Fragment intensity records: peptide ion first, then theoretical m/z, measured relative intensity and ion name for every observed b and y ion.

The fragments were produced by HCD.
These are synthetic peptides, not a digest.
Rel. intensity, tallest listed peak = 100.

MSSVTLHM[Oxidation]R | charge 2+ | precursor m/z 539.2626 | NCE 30
[175.1190] 11 y1
[219.0798] 33 b2
[306.1118] 16 b3
[322.1544] 13 y2
[337.1761] 18 y5(2+)
[386.7104] 13 y6(2+)
[405.1802] 4 b4
[430.2263] 51 y7(2+)
[459.2133] 42 y3
[473.7424] 64 y8(2+)
[506.2279] 5 b5
[572.2973] 35 y4
[673.3450] 100 y5
[756.3709] 5 b7
[772.4134] 22 y6
[859.4454] 55 y7
[946.4775] 49 y8

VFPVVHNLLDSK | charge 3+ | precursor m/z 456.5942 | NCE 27
[147.1128] 3 y1
[234.1448] 25 y2
[247.1441] 14 b2
[349.1718] 3 y3
[413.7245] 3 y7(2+)
[462.2558] 3 y4
[463.2587] 9 y8(2+)
[512.7929] 5 y9(2+)
[561.3193] 100 y10(2+)
[575.3399] 2 y5
[634.8535] 7 y11(2+)
[689.3828] 5 y6
[826.4418] 9 y7
[925.5101] 9 y8
[1024.5786] 1 y9

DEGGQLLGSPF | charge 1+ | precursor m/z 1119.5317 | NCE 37
[166.0863] 2 y1
[245.0768] 79 b2
[263.1390] 100 y2
[302.0983] 48 b3
[350.1711] 7 y3
[359.1198] 43 b4
[487.1783] 44 b5
[600.2624] 27 b6
[713.3464] 1 b7

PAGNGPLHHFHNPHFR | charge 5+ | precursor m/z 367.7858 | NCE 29
[169.0972] 26 b2
[175.1190] 23 y1
[226.1186] 38 b3
[230.1268] 18 y3(2+)
[278.6532] 36 y4(2+)
[318.8279] 2 y7(3+)
[322.1874] 43 y2
[335.6746] 1 y5(2+)
[340.1616] 25 b4
[364.5143] 5 y8(3+)
[397.1830] 11 b5
[410.2006] 16 y9(3+)
[447.8952] 7 y10(3+)
[459.2463] 31 y3
[477.7383] 10 y7(2+)
[480.2462] 5 y11(3+)
[546.2678] 27 y8(2+)
[556.2991] 100 y4
[614.7972] 10 y9(2+)
[670.3420] 32 y5
[671.3392] 14 y10(2+)
[744.3787] 1 b8
[807.4009] 23 y6
[954.4693] 15 y7
[1091.5282] 2 y8

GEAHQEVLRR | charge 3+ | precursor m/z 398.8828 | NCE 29
[175.1190] 24 y1
[187.0713] 30 b2
[258.1085] 2 b3
[272.1899] 10 y4(2+)
[336.7112] 6 y5(2+)
[395.1674] 2 b4
[400.7405] 51 y6(2+)
[444.3041] 2 y3
[469.2700] 59 y7(2+)
[504.7885] 100 y8(2+)
[543.3726] 2 y4
[569.3098] 3 y9(2+)
[652.2686] 1 b6
[672.4152] 4 y5
[800.4737] 4 y6